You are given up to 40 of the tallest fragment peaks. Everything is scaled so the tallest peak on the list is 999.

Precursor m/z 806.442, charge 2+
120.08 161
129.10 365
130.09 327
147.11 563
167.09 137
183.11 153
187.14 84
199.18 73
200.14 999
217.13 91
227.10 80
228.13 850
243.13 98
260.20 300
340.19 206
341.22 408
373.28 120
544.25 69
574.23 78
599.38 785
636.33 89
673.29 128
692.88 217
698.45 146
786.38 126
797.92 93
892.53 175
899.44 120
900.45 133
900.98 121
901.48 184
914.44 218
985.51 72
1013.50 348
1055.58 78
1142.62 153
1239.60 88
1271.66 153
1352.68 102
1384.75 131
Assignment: NLLESYH[Carbamidomethyl]VPELIK
Confidence: 90%
Elemental formula: C74H118N18O22; Calculated mass: 1610.8668 Da; Matched intensity: 83%; Bond coverage: 10 of 12; Protein: Leucine-rich PPR motif-containing protein, mitochondrial (LRPPRC, P42704); Position in protein: 628-640; Residues whose order the peaks leave open: N1-L2, P9-E10
Peaks accounted for:
129.10 → y1-18
130.09 → y1-17
147.11 → y1
200.14 → a2
227.10 → internal-PE
228.13 → b2
243.13 → internal-LE
260.20 → y2
340.19 → internal-PEL
341.22 → b3
373.28 → y3
544.25 → internal-SYH[Carbamidomethyl]V
574.23 → internal-ESYH[Carbamidomethyl]
599.38 → y5
636.33 → y10^2
692.88 → y11^2
698.45 → y6
797.92 → precursor-17^2
892.53 → y7
914.44 → b7
985.51 → a8
1013.50 → b8
1055.58 → y8
1142.62 → y9
1239.60 → b10
1271.66 → y10
1352.68 → b11
1384.75 → y11

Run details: The sample comes from Homo sapiens. Experimental condition: material: induced regulatory CD4+ T cells; treatment: UV crosslinking; extract: oligo-dT RNA interactome capture eluate, RNase treated. Proteolytic enzyme: trypsin. MS/MS on Q Exactive HF, fragmentation by HCD.